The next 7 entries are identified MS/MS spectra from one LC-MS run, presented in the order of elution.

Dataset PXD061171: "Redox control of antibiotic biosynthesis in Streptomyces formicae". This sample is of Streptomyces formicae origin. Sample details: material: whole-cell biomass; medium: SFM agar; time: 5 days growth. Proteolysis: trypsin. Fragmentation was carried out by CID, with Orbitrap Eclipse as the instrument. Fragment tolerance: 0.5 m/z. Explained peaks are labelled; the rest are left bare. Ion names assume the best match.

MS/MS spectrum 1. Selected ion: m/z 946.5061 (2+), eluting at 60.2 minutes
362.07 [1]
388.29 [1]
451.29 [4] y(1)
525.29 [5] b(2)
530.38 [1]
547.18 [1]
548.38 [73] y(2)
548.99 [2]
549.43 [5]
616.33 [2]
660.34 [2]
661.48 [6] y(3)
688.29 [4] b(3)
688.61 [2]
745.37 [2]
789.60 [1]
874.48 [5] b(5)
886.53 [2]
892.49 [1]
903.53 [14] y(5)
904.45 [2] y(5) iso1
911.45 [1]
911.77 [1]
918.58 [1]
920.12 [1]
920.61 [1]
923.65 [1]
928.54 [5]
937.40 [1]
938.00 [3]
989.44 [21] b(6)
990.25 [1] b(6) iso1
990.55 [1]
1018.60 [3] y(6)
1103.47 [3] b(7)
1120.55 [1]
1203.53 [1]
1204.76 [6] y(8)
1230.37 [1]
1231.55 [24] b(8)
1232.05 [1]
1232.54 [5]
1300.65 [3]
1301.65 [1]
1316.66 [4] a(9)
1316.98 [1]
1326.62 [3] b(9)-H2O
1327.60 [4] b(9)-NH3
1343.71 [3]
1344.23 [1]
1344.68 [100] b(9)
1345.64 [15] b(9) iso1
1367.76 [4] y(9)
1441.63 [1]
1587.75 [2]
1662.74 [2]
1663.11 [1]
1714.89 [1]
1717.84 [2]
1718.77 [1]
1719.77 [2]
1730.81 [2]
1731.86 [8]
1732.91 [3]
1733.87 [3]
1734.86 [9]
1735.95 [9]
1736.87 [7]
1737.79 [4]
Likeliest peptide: (tmtpro)-GYYGEDNQIPK(tmtpro) [high]

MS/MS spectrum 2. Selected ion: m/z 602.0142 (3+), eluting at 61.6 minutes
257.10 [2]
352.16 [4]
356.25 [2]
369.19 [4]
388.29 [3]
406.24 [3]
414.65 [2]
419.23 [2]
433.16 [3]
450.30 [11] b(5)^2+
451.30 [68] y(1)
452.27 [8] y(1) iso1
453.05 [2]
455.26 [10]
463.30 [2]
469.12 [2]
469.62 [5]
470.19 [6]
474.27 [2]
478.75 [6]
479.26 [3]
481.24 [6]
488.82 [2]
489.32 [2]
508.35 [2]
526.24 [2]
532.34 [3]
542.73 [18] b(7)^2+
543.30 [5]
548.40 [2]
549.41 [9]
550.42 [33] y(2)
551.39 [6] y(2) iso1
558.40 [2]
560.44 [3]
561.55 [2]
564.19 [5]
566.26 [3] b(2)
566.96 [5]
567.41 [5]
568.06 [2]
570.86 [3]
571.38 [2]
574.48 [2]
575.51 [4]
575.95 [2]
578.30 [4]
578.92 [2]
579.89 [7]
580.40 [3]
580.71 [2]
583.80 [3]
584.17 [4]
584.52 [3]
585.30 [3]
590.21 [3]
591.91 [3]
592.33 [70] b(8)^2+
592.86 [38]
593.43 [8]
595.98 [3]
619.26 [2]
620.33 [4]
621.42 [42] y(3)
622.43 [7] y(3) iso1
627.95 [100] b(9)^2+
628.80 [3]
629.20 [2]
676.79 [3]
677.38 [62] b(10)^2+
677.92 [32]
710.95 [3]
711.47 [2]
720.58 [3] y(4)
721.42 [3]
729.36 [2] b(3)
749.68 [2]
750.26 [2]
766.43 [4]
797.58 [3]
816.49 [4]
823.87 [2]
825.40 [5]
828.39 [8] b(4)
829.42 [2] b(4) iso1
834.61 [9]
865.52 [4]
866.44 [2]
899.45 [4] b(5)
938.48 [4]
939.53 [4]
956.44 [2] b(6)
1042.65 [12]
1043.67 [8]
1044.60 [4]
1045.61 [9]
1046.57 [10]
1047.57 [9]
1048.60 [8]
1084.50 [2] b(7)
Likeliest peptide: (tmtpro)-C(cam)TYVAGQVAVK(tmtpro) [high]

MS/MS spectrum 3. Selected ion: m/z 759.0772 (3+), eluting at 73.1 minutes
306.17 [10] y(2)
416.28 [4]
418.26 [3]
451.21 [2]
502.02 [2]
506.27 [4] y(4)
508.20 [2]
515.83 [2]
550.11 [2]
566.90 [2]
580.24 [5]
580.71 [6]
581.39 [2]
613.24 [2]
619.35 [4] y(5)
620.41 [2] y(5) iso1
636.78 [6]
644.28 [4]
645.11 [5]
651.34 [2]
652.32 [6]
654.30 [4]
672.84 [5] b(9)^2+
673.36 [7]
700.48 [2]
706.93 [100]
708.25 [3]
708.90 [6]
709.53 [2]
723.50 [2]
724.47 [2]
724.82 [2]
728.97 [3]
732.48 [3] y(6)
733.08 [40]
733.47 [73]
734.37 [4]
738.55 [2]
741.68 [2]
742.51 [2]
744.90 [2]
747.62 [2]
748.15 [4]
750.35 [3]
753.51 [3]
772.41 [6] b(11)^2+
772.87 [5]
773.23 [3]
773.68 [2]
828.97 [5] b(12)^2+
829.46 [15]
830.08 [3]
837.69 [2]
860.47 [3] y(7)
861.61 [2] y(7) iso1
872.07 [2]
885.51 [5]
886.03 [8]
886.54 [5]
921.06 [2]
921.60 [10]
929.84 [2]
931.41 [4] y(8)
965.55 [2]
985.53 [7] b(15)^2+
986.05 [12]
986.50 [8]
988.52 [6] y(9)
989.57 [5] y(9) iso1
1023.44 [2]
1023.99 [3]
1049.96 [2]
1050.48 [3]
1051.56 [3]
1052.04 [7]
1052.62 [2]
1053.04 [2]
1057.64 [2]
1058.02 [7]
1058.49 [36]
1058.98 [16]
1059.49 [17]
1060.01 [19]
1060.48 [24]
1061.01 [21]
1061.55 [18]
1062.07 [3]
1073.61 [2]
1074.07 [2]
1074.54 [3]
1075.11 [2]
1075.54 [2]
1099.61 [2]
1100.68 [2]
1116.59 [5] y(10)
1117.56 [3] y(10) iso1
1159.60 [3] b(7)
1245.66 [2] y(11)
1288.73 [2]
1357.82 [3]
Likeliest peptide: (tmtpro)-LRQEAQEQGAQLIAEMR [fairly high]

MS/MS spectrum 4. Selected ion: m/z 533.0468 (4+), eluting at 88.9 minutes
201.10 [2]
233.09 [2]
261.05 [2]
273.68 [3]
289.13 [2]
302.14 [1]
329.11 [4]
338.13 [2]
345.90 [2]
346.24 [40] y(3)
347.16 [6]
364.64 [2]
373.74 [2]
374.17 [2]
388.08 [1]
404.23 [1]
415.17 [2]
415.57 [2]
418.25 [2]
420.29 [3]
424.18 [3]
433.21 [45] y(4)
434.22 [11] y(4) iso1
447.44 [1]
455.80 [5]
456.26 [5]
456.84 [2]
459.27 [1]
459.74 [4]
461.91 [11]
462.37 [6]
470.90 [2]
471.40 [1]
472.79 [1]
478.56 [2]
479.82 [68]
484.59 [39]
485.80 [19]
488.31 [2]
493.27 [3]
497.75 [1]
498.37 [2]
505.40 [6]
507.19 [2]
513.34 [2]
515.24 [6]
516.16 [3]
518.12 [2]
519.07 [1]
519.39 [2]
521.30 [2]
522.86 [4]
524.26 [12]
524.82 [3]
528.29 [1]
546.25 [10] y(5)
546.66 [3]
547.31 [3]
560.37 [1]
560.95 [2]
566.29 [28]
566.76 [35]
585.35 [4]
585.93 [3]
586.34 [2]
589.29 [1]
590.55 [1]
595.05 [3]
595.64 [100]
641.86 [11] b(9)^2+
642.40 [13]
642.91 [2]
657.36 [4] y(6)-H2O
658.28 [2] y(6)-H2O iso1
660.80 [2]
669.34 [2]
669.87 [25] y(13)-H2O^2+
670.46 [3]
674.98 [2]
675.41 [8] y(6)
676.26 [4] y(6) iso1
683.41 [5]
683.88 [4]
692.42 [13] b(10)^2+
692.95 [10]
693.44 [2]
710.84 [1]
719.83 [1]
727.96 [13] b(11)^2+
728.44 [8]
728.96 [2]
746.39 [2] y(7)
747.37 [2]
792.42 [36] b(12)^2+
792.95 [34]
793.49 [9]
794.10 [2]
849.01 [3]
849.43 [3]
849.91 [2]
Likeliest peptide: (tmtpro)-LAFHLGPEITAELSGNR [high]

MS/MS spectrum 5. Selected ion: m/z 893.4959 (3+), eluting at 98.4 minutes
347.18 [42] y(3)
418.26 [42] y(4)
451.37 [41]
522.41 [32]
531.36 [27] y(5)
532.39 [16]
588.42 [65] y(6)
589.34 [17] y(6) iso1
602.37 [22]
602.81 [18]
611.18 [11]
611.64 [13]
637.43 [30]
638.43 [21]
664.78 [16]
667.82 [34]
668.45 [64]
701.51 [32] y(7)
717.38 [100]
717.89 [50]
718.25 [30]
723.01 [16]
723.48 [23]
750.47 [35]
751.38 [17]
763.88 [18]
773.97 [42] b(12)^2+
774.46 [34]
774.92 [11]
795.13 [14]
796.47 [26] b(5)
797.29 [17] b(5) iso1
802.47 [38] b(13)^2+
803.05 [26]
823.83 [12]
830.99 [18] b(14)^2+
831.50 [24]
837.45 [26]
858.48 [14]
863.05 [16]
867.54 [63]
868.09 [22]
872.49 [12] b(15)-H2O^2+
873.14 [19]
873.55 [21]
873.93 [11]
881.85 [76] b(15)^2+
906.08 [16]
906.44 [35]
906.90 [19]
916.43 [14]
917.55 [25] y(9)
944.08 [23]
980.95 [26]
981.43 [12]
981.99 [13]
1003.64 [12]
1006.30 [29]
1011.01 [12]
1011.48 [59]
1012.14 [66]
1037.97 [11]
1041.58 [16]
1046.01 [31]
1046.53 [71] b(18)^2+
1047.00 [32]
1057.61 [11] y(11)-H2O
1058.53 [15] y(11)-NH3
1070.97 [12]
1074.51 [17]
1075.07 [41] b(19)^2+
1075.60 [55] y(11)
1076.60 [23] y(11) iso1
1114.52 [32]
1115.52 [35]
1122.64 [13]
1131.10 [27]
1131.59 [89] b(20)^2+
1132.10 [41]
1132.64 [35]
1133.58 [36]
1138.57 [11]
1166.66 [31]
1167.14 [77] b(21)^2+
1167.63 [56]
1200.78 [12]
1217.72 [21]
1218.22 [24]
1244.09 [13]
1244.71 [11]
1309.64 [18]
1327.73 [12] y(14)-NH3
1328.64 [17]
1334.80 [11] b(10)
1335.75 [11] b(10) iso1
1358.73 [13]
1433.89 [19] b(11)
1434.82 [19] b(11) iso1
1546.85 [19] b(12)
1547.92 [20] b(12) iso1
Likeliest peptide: (tmtpro)-DAFGTPQSLLVLGGTSEIGLATAR [high]

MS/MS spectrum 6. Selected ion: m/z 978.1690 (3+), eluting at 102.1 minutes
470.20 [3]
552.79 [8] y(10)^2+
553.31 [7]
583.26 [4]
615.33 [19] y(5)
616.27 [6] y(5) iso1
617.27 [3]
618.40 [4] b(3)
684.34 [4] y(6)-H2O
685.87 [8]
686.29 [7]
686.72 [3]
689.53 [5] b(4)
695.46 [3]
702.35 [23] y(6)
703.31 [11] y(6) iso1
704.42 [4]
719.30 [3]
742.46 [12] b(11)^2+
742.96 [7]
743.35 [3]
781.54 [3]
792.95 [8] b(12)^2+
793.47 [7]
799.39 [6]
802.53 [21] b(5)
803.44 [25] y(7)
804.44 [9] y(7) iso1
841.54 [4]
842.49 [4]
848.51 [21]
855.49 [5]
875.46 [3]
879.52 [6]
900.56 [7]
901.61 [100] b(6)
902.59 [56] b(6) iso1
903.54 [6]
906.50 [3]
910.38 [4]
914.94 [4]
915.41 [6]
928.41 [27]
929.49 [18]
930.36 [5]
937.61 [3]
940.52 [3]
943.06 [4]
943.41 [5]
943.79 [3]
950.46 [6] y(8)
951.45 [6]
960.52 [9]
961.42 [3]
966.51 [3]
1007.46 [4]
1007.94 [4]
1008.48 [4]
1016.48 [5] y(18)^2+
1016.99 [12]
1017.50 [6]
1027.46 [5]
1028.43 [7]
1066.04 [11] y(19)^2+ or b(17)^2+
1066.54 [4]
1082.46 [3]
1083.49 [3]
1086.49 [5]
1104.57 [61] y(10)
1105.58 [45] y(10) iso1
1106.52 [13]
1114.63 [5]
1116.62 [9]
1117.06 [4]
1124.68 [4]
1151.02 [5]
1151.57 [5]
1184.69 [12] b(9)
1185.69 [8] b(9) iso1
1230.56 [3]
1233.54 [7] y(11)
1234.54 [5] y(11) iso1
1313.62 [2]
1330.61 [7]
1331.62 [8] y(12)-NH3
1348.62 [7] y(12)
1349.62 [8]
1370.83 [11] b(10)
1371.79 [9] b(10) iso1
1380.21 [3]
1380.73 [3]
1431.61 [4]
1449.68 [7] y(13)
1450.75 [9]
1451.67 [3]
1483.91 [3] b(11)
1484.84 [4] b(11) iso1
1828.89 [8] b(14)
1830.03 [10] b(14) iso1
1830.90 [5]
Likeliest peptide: (tmtpro)-EIAALVPDAWLTDEPGFTSPDEVR [high]

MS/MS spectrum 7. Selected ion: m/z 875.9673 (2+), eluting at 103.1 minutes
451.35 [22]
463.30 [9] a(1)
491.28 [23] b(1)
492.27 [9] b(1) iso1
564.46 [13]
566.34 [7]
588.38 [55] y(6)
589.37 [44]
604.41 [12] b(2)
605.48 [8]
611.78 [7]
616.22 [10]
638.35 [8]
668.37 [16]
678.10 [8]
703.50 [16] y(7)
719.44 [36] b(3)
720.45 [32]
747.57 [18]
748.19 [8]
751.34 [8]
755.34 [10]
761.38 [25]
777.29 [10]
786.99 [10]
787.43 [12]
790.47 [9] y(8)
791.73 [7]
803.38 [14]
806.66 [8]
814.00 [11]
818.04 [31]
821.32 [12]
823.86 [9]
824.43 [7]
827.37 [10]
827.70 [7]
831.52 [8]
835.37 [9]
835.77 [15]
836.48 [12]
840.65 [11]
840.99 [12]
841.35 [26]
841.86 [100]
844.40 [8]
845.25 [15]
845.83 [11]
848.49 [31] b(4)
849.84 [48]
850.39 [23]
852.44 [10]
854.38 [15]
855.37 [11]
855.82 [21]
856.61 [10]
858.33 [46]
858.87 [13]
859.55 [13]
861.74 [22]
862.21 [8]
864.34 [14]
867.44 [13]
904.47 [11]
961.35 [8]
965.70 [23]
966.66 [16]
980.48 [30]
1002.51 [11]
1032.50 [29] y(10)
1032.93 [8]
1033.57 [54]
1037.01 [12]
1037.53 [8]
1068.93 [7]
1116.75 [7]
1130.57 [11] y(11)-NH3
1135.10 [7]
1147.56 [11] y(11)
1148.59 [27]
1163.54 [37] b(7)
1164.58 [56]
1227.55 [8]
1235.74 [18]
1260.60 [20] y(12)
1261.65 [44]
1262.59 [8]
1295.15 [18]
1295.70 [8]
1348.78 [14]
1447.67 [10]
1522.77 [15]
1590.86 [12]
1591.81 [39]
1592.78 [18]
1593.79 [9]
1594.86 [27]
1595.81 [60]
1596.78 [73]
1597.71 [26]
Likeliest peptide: (tmtpro)-WLDELSDALATGR [fairly high]